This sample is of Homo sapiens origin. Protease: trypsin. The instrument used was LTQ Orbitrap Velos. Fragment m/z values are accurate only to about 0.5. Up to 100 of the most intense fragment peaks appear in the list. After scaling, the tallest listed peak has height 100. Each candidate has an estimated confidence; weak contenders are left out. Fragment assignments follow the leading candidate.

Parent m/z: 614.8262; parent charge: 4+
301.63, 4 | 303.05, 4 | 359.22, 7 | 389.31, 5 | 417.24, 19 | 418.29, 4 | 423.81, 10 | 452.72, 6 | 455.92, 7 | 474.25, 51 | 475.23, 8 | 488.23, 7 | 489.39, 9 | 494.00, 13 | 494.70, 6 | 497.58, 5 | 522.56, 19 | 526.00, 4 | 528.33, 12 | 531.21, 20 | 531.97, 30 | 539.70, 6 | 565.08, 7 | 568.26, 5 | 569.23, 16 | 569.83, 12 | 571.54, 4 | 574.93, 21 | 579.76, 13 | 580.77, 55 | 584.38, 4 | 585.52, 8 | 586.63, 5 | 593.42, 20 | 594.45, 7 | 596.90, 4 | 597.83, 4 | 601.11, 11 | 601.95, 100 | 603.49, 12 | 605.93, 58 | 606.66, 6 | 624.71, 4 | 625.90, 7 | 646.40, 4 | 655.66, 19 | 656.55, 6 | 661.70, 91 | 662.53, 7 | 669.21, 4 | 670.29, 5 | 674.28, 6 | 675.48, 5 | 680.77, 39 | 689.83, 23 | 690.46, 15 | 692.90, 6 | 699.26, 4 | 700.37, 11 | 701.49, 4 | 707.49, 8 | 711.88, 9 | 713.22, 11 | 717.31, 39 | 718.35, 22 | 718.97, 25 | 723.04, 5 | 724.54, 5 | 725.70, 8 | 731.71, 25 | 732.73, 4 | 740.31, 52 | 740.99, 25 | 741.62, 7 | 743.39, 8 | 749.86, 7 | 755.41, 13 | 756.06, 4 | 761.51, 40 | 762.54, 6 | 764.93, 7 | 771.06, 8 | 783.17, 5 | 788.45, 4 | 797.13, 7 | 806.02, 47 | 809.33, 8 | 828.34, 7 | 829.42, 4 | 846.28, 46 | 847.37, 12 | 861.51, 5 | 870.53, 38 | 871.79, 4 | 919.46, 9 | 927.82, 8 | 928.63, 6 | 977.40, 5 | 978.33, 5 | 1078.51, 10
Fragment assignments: b17(3+) (661.70); b15(3+) (580.77); b13(2+) (740.31); y4 (474.25); b14(2+) (806.02); y7 (846.28); b20(3+) (761.51); b18(3+) or b12-H2O(2+) (680.77); y6 (717.31); b15(2+) (870.53); b19(3+) (718.97); b12(2+) (689.83); y6 iso1 (718.35); y3 (417.24); b10(2+) (569.23); y7 iso1 (847.37); y7(2+) (423.81); y9 (1078.51); y8(2+) (489.39); y13-H2O(2+) (743.39); y4 iso1 (475.23); b11(2+) (625.90); y7-H2O (828.34); y8 (977.40); b5 (670.29); y6-H2O (699.26); y3 iso1 (418.29)
Potential peptides:
1) KFHEKVIAALLQTMEDQGNQR: firm, 99%
Mods: none | Theoretical neutral mass: 2455.2642 Da | Matched intensity: 47% | Bond coverage: 11 of 20 | From protein: Importin-5 (IPO5, O00410) | Residues: 437-457 | Protein's organism: Homo sapiens | Neutral mass: 2455.276 Da